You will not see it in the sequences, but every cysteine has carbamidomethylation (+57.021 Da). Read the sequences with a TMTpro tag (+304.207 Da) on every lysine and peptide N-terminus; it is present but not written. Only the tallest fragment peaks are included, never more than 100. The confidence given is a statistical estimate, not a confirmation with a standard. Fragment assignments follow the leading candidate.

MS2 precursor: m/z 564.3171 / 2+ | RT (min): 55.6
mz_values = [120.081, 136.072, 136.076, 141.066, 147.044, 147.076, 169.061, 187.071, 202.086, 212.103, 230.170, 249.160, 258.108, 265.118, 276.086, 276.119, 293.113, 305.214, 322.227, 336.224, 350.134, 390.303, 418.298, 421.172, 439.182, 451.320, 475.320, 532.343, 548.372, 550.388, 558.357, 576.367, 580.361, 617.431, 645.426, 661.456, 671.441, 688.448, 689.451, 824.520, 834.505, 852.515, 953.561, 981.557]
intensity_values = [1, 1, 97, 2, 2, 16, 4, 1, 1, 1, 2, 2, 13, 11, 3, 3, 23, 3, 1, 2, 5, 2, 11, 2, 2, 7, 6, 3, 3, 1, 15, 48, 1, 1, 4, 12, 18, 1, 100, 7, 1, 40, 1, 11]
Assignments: b4 689.451; Y immonium 136.076; b3 576.367; b5 852.515; int. YE 293.113; b4-H2O 671.441; y2 147.076; b3-H2O 558.357; y3-H2O 258.108; a4 661.456; b1 418.298; b6 981.557; int. YE-CO 265.118; a5 824.520; b2 475.320; int. YEG 350.134; int. EG-H2O 169.061; a3 548.372; y3 276.119; intact tag 305.214; y4 439.182; a1 390.303; y4-H2O 421.172; a6 953.561; int. EG 187.071; b5-H2O 834.505
Possible peptides:
* IGTIYEGA [99%]
Calculated mass: 1126.6195 Da
Cleavages seen: 6 of 7
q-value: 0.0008
From protein: Short/branched chain specific acyl-CoA dehydrogenase, mitochondrial (Acadsb, Q9DBL1)
Position in protein: 409-416
Observed mass: 1126.620 Da
Specificity: one end was not made by the enzyme

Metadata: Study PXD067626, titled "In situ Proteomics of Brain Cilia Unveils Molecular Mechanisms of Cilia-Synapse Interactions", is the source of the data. The sample was taken from Mus musculus. Sample details: extract: streptavidin-enriched biotinylated proteins; fraction: fraction 3. Digestion of the proteins employed trypsin. Fragmentation type: HCD.